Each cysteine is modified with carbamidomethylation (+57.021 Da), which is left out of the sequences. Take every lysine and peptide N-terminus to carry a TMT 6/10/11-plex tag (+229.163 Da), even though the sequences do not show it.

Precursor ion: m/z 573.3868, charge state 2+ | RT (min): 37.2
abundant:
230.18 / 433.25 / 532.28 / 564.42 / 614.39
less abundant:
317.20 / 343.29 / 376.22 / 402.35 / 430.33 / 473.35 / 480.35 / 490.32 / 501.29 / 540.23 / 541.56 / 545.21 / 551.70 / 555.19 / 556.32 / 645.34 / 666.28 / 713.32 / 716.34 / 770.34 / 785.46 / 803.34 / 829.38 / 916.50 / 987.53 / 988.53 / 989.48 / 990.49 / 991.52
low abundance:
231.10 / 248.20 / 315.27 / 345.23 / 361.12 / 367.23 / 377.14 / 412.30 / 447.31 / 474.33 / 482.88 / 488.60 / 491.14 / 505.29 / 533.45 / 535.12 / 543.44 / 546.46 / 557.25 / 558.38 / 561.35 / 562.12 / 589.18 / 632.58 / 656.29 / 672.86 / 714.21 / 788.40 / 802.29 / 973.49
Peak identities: 376.22: y1+, 433.25: y2+, 532.28: y3+, 645.34: y4+, 716.34: y5+, 829.38: y6+, 317.20: b1+, 430.33: b2+, 501.29: b3+, 614.39: b4+, 713.32: b5+, 770.34: b6+, 412.30: b2-H2O+, 402.35: a2+, 473.35: a3+, 564.42: p-H2O++, 377.14: y1+ 13C, 533.45: y3+ 13C, 714.21: b5+ 13C
Proposed sequence: SIALVGK
Estimated confidence: almost certain
PTMs: only the fixed ones; Chemical formula: C47[13C]8H98N10[15N]2O13; Monoisotopic mass: 1144.7585 Da; Precursor error: +0.4 ppm; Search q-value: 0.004; Observed mass: 1144.759 Da

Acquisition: Source species: Homo sapiens. Experimental condition: material: cells (streptavidin-enriched proximity-labeled proteins); genotype: doxycycline-inducible AT1R-APEX overexpression; extract: biotin-streptavidin enrichment; method: TMT multiplexed labeling, Orbitrap. Enzyme used for proteolysis: trypsin. Fragmentation | CID. Fragment m/z values are accurate only to about 0.5.